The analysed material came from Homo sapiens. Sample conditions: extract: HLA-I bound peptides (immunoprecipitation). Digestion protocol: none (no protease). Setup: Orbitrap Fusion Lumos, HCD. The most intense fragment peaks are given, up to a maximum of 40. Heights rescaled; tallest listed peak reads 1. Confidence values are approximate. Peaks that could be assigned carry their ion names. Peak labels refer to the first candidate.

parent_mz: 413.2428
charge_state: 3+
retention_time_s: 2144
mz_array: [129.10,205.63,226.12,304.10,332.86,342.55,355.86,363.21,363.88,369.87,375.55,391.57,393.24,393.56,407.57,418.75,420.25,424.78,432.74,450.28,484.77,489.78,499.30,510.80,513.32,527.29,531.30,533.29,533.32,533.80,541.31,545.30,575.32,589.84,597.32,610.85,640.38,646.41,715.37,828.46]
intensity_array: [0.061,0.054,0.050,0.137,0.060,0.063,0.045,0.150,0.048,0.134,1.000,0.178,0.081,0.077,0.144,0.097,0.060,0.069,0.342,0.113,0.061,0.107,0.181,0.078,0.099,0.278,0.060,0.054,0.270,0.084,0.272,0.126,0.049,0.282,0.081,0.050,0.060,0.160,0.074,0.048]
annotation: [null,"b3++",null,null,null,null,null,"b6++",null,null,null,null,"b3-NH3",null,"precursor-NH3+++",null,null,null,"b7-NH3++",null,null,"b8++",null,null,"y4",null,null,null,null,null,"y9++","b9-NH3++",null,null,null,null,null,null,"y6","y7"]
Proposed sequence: RPRLSDRPQL
Confidence: confident
Modified residues: none | Monoisotopic mass: 1236.7051 Da | Backbone bonds with an ion: 5 of 9 | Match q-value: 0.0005 | From protein: Cytochrome P450 1A2 (CYP1A2, P05177) | Location: 356-365 | Order taken from the database: P2-R3, S5-D6, R7-P8, Q9-L10